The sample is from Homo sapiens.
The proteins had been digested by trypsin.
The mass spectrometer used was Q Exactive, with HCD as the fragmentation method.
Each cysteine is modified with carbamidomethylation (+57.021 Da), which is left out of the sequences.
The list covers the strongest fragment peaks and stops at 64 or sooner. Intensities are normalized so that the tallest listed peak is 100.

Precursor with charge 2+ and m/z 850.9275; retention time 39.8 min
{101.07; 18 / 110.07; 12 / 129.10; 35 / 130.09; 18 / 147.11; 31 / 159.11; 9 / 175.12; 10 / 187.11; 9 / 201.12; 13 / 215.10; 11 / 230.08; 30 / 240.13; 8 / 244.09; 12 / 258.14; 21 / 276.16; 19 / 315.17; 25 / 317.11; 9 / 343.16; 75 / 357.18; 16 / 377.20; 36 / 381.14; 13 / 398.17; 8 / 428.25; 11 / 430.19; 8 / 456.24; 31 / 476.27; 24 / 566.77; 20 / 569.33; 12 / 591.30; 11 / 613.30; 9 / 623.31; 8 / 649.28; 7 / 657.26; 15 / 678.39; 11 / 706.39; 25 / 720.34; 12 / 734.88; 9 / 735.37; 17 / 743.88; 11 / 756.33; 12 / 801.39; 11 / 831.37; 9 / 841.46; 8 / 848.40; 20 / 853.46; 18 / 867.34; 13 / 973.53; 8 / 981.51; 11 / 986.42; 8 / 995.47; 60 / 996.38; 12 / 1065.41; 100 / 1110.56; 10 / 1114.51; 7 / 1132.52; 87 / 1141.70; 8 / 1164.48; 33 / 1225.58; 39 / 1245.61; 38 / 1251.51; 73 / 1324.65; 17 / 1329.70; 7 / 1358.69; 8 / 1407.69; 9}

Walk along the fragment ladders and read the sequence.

Precursor record: m/z 850.9275 | charge 2+ | neutral mass 1699.840 Da.

From the C-terminus, the y series, with water plus one proton (19.018) as its origin:
y1 147.11: +128.09 = K
y2 276.16: +129.05 = E
y3 377.20: +101.04 = T
y4 476.27: +99.07 = V
y5 591.30: +115.03 = D
y6 720.34: +129.04 = E
y7 848.40: +128.06 = Q
y8 995.47: +147.07 = F
y9 1132.52: +137.05 = H
y10 1245.61: +113.09 = L/I
y11 1358.69: +113.08 = L/I
Last y -> MH+ (whole peptide): 342.16 = a gap, not read here

The b-ion series, read from the N-terminus, with a start of 1.007 (one proton):
b2 215.10: +214.09 = tentatively D + V, order unknown
b3 343.16: +128.06 = Q
b4 456.24: +113.08 = L/I
b5 569.33: +113.09 = L/I
b6 706.39: +137.06 = H
b7 853.46: +147.07 = F
b8 981.51: +128.05 = Q
b9 1110.56: +129.05 = E
b10 1225.58: +115.02 = D
b11 1324.65: +99.07 = V
Subtracting water and the last b ion from MH+: 358.19 = a gap, not read here

That gives [214.09 Da]QLLHFQEDVTEK; these steps do not settle the rest. Mass does not tell L from I, so L stands for either.

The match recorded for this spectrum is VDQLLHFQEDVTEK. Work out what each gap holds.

The gap of 214.09 is VD, calculated 214.095.
The whole peptide comes to 1699.842 Da, against 1699.840 measured.

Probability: 99%
Assigned peaks: 101.07 = imm(Q), 110.07 = imm(H), 129.10 = y1-18, 130.09 = y1-17, 147.11 = y1, 187.11 = a2, 201.12 = int(VT), 215.10 = b2, 244.09 = int(DQ), 258.14 = y2-18, 276.16 = y2, 315.17 = a3, 343.16 = b3, 357.18 = int(DQL), 377.20 = y3, 428.25 = a4, 456.24 = b4, 476.27 = y4, 566.77 = y9^2+, 569.33 = b5, 591.30 = y5, 613.30 = b10^2+, 623.31 = y10^2+, 678.39 = a6, 706.39 = b6, 720.34 = y6, 734.88 = y12-18^2+, 735.37 = y12-17^2+, 743.88 = y12^2+, 801.39 = y13^2+, 831.37 = y7-17, 848.40 = y7, 853.46 = b7, 981.51 = b8, 995.47 = y8, 1110.56 = b9, 1114.51 = y9-18, 1132.52 = y9, 1225.58 = b10, 1245.61 = y10, 1324.65 = b11, 1358.69 = y11, 1407.69 = b12-18